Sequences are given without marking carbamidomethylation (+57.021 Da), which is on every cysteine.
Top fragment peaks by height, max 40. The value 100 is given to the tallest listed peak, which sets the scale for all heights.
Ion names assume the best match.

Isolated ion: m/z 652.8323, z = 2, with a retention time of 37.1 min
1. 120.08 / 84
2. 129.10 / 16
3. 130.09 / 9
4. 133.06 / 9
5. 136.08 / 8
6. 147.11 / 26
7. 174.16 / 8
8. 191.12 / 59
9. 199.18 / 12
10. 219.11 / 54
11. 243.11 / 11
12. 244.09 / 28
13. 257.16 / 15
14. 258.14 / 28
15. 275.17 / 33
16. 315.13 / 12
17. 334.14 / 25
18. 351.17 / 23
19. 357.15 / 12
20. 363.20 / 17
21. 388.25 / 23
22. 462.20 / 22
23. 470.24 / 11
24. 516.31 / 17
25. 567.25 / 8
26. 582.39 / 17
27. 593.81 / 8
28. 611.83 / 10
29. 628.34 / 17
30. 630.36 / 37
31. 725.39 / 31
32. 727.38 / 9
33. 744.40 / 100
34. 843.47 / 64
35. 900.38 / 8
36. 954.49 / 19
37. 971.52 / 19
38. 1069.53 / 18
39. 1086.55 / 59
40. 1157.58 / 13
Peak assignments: 147.11 is y(1)+ +K; 275.17 is y(2)+ +Q; 388.25 is y(3)+ +I; 516.31 is y(4)+ +Q; 630.36 is y(5)+ +N; 744.40 is y(6)+ +N; 843.47 is y(7)+ +V; 971.52 is y(8)+ +Q; 1086.55 is y(9)+ +N(+0.98); 1157.58 is y(10)+ +A; 219.11 is b(2)+ +FA; 334.14 is b(3)+ +N(+0.98); 462.20 is b(4)+ +Q; 129.10 is y(1)-H2O+; 130.09 is y(1)-NH3+; 257.16 is y(2)-H2O+; 258.14 is y(2)-NH3+; 727.38 is y(6)-NH3+; 954.49 is y(8)-NH3+; 1069.53 is y(9)-NH3+; 900.38 is b(8)-NH3+; 191.12 is a(2)+; 243.11 is internal-NQ; 244.09 is internal-N(+0.98)Q; 315.13 is internal-AN(+0.98)Q; 357.15 is internal-NNQ; 470.24 is internal-NNQI; 120.08 is Imm-F
Peptide: FAN(+0.98)QVNNQIQK, very strong
Calculated monoisotopic mass: 1303.6521 Da; Mass error: -1.5 ppm; Explained intensity: 83%; Neutral mass: 1303.650 Da

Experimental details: Recorded for this sample: organism: Lactiplantibacillus plantarum; strain: PCM 2675; material: extracellular vesicles; medium: MRS agar. The enzyme used for digestion was trypsin. Mass spectrometer used: Q Exactive HF.